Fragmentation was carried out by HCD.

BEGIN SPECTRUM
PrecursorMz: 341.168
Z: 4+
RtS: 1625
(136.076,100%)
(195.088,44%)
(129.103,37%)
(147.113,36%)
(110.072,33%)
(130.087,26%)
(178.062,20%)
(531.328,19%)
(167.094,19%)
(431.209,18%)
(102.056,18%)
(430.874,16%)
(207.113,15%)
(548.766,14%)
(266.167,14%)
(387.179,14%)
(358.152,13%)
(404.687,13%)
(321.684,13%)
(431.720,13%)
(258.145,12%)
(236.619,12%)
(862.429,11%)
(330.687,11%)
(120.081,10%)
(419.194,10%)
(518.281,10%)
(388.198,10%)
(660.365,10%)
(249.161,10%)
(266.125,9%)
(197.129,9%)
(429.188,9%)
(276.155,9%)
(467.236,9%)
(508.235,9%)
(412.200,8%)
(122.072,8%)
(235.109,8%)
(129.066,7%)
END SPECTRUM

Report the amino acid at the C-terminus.
Lysine [K].

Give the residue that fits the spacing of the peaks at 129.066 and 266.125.
The match is histidine (H): gap 137.059, residue mass 137.059.

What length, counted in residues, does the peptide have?
12 residues long.

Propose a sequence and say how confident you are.
1) AGHYASDEVREK, high

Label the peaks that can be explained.
102.056 is imm(E), 110.072 is imm(H), 129.066 is b2, 129.103 is y1-H2O, 130.087 is y1-NH3, 136.076 is imm(Y), 147.113 is y1, 167.094 is internal GH-CO, 195.088 is internal GH, 207.113 is internal YA-CO, 235.109 is internal YA, 258.145 is y2-H2O, 266.125 is b3, 266.167 is y4++, 276.155 is y2, 321.684 is y5-H2O++, 330.687 is y5++, 358.152 is internal GHY, 388.198 is y6++, 429.188 is b4, 430.874 is y11+++, 431.209 is y11+++ 13C, 431.720 is y7++, 467.236 is y8++, 531.328 is y4, 548.766 is y9++, 660.365 is y5, 862.429 is y7